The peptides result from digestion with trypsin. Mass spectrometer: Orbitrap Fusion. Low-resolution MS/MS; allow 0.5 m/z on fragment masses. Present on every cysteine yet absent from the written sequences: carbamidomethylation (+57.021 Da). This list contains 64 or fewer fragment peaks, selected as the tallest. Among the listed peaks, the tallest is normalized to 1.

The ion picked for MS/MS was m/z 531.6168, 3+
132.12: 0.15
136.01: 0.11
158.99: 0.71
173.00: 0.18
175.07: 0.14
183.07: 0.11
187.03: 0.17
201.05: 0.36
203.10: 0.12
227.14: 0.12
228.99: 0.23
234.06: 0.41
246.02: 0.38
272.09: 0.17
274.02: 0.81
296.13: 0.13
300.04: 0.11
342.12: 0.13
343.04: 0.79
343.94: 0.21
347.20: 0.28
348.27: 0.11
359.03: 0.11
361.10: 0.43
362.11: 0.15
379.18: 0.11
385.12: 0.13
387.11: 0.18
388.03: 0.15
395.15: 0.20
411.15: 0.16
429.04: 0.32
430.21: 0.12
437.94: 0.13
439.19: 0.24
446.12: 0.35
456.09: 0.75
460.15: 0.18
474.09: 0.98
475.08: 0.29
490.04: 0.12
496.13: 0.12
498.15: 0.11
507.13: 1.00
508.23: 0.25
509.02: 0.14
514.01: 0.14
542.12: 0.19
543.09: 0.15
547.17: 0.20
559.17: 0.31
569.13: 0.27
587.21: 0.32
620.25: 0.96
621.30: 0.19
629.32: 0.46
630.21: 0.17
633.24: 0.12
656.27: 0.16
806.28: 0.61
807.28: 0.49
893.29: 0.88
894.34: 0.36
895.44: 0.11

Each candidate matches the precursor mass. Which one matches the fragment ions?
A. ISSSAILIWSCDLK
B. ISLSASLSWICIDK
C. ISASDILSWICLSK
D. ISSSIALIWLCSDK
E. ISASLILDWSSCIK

Chosen: C (ISASDILSWICLSK). A count of matched b and y ions gives 3 for A, 2 for B, 11 for C, 4 for D and 5 for E.

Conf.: firm
Peak identities:
y2: 234.06
y3: 347.20
y4: 507.13
y5: 620.25
y6: 806.28
y7: 893.29
b2: 201.05
b3: 272.09
b4: 359.03
b5: 474.09
b6: 587.21
b2-H2O: 183.07
b5-H2O: 456.09
b8-H2O^2: 385.12
a2: 173.00
immonium W: 158.99
b5 isotope: 475.08
y4 isotope: 508.23
y5 isotope: 621.30
y7 isotope: 894.34